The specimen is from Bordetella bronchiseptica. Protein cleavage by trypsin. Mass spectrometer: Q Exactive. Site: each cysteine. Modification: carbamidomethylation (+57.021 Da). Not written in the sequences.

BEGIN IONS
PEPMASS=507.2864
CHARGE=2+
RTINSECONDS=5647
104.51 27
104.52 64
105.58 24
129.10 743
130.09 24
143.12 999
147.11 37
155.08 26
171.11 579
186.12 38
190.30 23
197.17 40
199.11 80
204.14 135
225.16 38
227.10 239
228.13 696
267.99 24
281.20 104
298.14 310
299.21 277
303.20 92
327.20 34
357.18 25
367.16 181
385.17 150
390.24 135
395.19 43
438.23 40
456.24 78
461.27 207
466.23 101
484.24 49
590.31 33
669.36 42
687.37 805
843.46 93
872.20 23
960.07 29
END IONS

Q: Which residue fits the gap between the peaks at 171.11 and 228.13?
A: Gap 57.02: glycine (G), residue mass 57.02.

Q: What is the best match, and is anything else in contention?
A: GIGVPEASVGK (secure, 99%)

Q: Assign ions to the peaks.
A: {"y1": 147.11, "y2": 204.14, "y3": 303.20, "y4": 390.24, "y5": 461.27, "y7": 687.37, "y9": 843.46, "b2": 171.11, "b3": 228.13, "b4": 327.20, "y1-H2O": 129.10, "y1-NH3": 130.09, "y2-H2O": 186.12, "y7-H2O": 669.36, "a2": 143.12, "a4": 299.21, "PE-CO internal": 199.11, "PE internal": 227.10, "PEA internal": 298.14, "PEAS internal": 385.17, "PEASV internal": 484.24}

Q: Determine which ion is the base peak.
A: Ion a2 is the peak at m/z 143.12: the first 2 residues (GI), charge 1+, minus CO.

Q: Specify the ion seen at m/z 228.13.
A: m/z 228.13 is due to b3, that is, the first 3 residues (GIG), charge 1+.